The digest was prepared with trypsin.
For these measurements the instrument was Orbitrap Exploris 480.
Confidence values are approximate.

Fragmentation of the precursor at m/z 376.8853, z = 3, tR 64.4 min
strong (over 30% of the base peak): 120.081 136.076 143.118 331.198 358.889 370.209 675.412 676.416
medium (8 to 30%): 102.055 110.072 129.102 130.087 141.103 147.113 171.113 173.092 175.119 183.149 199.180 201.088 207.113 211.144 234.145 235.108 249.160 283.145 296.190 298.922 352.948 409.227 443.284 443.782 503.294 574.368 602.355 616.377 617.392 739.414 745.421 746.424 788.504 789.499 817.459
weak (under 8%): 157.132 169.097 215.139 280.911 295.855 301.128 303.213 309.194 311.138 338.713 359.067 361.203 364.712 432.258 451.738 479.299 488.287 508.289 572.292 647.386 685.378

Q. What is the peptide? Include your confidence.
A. LLYHGTIPSK
Est. probability: 99%
Competing matches: n/a

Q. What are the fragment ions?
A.
y(1) 147.113
y(2) 234.145
y(3) 331.198
y(6) 602.355
y(7) 739.414
y(7)^2 370.209
y(8)^2 451.738
y(9)^2 508.289
b(6) 685.378
y(1)-18 129.102
y(1)-17 130.087
y(7)-18^2 361.203
a(2) 199.180
imm(H) 110.072
imm(Y) 136.076
Probably mixed in: FYAELAERK (3+), giving y(2) 303.213, b(2) 311.138, y(3) 432.258, y(4) 503.294, y(5) 616.377, y(6) 745.421